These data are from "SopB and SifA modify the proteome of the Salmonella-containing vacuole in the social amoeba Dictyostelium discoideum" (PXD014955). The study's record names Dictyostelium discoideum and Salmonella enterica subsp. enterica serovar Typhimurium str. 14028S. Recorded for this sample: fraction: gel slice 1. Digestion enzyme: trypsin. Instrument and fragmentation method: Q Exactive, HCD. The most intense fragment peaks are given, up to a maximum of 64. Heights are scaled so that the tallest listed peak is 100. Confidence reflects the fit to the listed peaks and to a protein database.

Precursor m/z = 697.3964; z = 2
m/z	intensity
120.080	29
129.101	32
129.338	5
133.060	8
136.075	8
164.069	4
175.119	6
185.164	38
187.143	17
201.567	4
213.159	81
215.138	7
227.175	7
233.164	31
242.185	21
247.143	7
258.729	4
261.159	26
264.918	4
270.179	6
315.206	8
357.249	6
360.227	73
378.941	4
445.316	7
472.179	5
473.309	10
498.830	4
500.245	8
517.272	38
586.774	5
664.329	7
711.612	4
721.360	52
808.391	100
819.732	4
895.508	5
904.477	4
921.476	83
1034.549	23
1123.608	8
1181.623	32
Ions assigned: imm F 120.080, y1 175.119, a2 185.164, b2 213.159, int(IL) 227.175, int(FI-CO) 233.164, int(VF) 247.143, int(FI) 261.159, b3 360.227, a4 445.316, b4 473.309, y5-NH3 500.245, y5 517.272, y6 664.329, y7 721.360, y8 808.391, y9 921.476, y10 1034.549, y11 1181.623
First choice: IVFILSGFPGSTR
Chance of being right: 99%
Competing matches: none in contention
Modified residues: none; Formula: C66H104N16O17; Calculated monoisotopic mass: 1392.7765 Da; Intensity explained: 79%; Cleavages seen: 8 of 12; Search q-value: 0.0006; Species: Dictyostelium discoideum; Precursor neutral mass: 1392.778 Da